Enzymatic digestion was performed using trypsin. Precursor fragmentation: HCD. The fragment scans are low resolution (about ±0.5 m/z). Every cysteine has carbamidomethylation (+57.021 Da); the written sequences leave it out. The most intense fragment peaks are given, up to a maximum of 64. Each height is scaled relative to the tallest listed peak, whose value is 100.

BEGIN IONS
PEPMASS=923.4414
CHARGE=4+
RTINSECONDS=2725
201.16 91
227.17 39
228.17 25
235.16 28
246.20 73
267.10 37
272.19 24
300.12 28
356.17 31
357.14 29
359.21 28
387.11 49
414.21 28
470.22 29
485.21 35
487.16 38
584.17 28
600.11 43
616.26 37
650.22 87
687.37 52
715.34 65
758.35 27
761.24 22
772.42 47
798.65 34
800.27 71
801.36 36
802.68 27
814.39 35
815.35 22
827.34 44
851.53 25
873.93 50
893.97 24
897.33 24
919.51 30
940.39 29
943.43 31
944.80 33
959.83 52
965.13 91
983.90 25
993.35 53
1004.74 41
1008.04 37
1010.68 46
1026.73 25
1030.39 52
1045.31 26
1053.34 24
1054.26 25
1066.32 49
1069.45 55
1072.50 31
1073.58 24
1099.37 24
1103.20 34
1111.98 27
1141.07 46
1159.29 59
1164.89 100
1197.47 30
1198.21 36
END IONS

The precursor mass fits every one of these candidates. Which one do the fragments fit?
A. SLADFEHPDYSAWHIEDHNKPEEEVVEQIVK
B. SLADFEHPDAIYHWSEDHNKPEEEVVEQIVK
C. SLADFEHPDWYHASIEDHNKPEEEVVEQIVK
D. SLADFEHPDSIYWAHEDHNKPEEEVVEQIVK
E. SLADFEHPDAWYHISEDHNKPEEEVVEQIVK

D
The number of matched b and y ions is 21 for A, 22 for B, 23 for C, 26 for D and 22 for E.

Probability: 0.99
Ions assigned:
201.16 b2+
246.20 y2+
800.27 b7+
715.34 y6+
1030.39 y17++
959.83 b24+++
873.93 b22+++
387.11 b4+
827.34 y20+++
487.16 y4+
616.26 y5+
801.36 b7+ M+1
814.39 y7+
943.43 y8+
1072.50 y9+
1197.47 b20++
470.22 y4-NH3+
359.21 y3+
1053.34 y26+++
1073.58 y9+ M+1
897.33 b8+
893.97 y22+++
272.19 b3+
1099.37 b10+
815.35 y7+ M+1